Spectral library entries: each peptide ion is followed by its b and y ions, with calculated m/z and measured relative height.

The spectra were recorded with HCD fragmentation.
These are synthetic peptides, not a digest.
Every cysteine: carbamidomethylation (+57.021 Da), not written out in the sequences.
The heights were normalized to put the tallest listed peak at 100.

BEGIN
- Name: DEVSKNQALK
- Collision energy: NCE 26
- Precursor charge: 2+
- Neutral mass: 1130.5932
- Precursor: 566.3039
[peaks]
    {147.113, 49%} = y1+
    {245.077, 90%} = b2+
    {260.197, 24%} = y2+
    {331.234, 11%} = y3+
    {344.145, 27%} = b3+
    {351.219, 3%} = y6++
    {394.735, 12%} = y7++
    {431.177, 4%} = b4+
    {436.709, 4%} = b8++
    {444.269, 85%} = y8++
    {508.790, 47%} = y9++
    {559.272, 5%} = b5+
    {573.336, 30%} = y5+
    {701.430, 17%} = y6+
    {788.462, 100%} = y7+
    {801.374, 4%} = b7+
    {872.411, 31%} = b8+
    {887.531, 37%} = y8+
    {985.495, 30%} = b9+
END

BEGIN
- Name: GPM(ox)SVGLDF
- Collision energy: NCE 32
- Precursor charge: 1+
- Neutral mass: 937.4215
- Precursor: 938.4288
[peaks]
    {155.081, 29%} = b2+
    {166.086, 5%} = y1+
    {281.113, 29%} = y2+
    {302.117, 100%} = b3+
    {389.149, 88%} = b4+
    {451.219, 11%} = y4+
    {488.217, 38%} = b5+
    {545.239, 20%} = b6+
    {550.287, 15%} = y5+
    {637.319, 11%} = y6+
    {658.323, 12%} = b7+
    {773.350, 12%} = b8+
    {881.407, 5%} = y8+
END

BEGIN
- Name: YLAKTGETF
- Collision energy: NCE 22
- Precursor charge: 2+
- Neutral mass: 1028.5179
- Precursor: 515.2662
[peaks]
    {166.086, 31%} = y1+
    {267.134, 13%} = y2+
    {277.155, 46%} = b2+
    {348.192, 5%} = b3+
    {382.203, 1%} = b7++
    {396.177, 1%} = y3+
    {432.727, 6%} = b8++
    {433.735, 2%} = y8++
    {453.198, 1%} = y4+
    {476.287, 1%} = b4+
    {554.246, 3%} = y5+
    {577.334, 1%} = b5+
    {634.356, 1%} = b6+
    {682.341, 8%} = y6+
    {753.378, 100%} = y7+
    {763.398, 11%} = b7+
    {864.446, 15%} = b8+
    {866.462, 11%} = y8+
END

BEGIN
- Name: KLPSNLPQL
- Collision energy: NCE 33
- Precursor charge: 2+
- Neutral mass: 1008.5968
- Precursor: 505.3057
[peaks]
    {132.102, 32%} = y1+
    {242.186, 21%} = b2+
    {260.160, 16%} = y2+
    {270.661, 1%} = b5++
    {327.203, 6%} = b6++
    {339.239, 3%} = b3+
    {357.213, 100%} = y3+
    {375.729, 5%} = b7++
    {426.271, 2%} = b4+
    {470.297, 7%} = y4+
    {540.314, 32%} = b5+
    {653.398, 98%} = b6+
    {750.451, 12%} = b7+
    {768.425, 13%} = y7+
    {878.509, 24%} = b8+
END

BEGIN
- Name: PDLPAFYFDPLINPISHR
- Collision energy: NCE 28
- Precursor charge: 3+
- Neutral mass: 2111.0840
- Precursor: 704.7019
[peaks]
    {175.119, 5%} = y1+
    {213.087, 76%} = b2+
    {305.177, 12%} = y5++
    {312.178, 3%} = y2+
    {326.171, 51%} = b3+
    {362.198, 10%} = y6++
    {399.210, 8%} = y3+
    {418.741, 5%} = y7++
    {423.224, 2%} = b4+
    {494.261, 8%} = b5+
    {512.294, 4%} = y4+
    {523.809, 40%} = y9++
    {581.322, 6%} = y10++
    {609.347, 48%} = y5+
    {641.329, 20%} = b6+
    {654.857, 4%} = y11++
    {723.390, 58%} = y6+
    {736.388, 12%} = y12++
    {804.393, 10%} = b7+
    {809.922, 10%} = y13++
    {836.474, 24%} = y7+
    {845.441, 9%} = y14++
    {893.967, 100%} = y15++
    {949.558, 4%} = y8+
    {950.509, 12%} = y16++
    {951.461, 13%} = b8+
    {1008.023, 7%} = y17++
    {1046.611, 36%} = y9+
    {1066.488, 24%} = b9+
    {1161.637, 11%} = y10+
    {1276.625, 12%} = b11+
    {1308.706, 6%} = y11+
    {1471.769, 3%} = y12+
END